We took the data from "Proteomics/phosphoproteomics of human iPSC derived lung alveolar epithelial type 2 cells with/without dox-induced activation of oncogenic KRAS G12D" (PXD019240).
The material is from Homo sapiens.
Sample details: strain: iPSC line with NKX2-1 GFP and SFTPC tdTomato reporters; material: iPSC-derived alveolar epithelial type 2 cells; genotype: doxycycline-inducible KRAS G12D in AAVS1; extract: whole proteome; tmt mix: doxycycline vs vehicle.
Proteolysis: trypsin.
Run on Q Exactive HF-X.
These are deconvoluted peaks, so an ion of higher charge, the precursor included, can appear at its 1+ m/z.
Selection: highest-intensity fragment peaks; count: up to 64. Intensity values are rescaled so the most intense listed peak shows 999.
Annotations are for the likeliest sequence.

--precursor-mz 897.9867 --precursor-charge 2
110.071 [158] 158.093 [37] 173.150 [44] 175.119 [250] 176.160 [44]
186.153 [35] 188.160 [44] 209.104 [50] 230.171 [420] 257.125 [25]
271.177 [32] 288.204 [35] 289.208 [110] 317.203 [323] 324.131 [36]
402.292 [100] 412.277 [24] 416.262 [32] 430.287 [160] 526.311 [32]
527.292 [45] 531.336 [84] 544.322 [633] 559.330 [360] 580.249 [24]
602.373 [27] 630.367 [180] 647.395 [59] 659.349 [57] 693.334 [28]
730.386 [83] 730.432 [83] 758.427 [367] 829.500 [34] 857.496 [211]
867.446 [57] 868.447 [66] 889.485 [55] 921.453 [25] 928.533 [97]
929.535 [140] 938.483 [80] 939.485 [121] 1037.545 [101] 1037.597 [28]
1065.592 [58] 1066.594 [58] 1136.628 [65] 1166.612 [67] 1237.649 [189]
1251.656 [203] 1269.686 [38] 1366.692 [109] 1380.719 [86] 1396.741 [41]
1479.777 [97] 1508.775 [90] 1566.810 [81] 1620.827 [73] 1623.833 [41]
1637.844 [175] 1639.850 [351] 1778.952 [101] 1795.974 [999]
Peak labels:
175.119,y1 +R
288.204,y2 +L
416.262,y3 +Q
544.322,y4 +Q
659.349,y5 +D
730.386,y6 +A
867.446,y7 +H
938.483,y8 +A
1037.545,y9 +V
317.203,b1 +(+229.16)-S
430.287,b2 +L
559.330,b3 +E
630.367,b4 +A
758.427,b5 +Q
857.496,b6 +V
928.533,b7 +A
1065.592,b8 +H
1136.628,b9 +A
1251.656,b10 +D
158.093,y1-NH3
271.177,y2-NH3
526.311,y4-H2O
527.292,y4-NH3
921.453,y8-NH3
412.277,b2-H2O
289.208,a1
402.292,a2
531.336,a3
602.373,a4
730.432,a5
829.500,a6
1037.597,a8
209.104,internal AH
257.125,internal QQ
324.131,internal HAD
110.071,imm. H
230.171,tag ion
1066.594,b8 isotope
Suggested sequence: (+229.16)-SLEAQVAHADQQLR [99%]
PTMs: a TMT 6/10/11-plex tag on the N-terminus
Monoisotopic mass: 1793.9587 Da
Precursor mass error: +0.1 ppm
Matched intensity: 60%
Source protein: Nuclear mitotic apparatus protein 1 (NUMA1, Q14980)
Position in protein: 1682-1695